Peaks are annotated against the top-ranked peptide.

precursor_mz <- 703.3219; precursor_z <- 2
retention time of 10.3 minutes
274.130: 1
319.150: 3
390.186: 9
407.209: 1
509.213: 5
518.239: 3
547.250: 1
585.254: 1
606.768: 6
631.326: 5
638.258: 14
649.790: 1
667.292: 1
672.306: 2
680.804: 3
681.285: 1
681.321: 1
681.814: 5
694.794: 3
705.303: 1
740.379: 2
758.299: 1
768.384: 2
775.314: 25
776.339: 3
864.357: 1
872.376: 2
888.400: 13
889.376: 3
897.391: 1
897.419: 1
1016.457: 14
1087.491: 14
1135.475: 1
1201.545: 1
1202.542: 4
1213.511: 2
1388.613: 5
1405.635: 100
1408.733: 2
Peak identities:
* 509.213 = y4
* 638.258 = y5
* 775.314 = y6
* 888.400 = y7
* 1016.457 = y8
* 1087.491 = y9
* 1201.545 = y10
* 518.239 = b4
* 631.326 = b5
* 768.384 = b6
* 897.419 = b7
* 758.299 = y6-NH3
* 1213.511 = b10-H2O
* 740.379 = a6
* 694.794 = parent-NH3 2+
* 1405.635 = parent
Likeliest peptide: (+57.02)-FNAQLHEC(+57.02)SSR
Assignment confidence: 0.85
Not ruled out: -
PTMs: carbamidomethylation on the N-terminus and carbamidomethylation on C8
Calculated mass: 1404.6204 Da
Precursor error: +6.3 ppm
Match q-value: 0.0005
From protein: Zona pellucida sperm-binding protein 3 (Zp3, P10761)
Residues: 91-101

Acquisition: Organism of origin: Mus musculus. The sample: material: zona pellucida from MII oocytes. The proteins underwent trypsin digestion.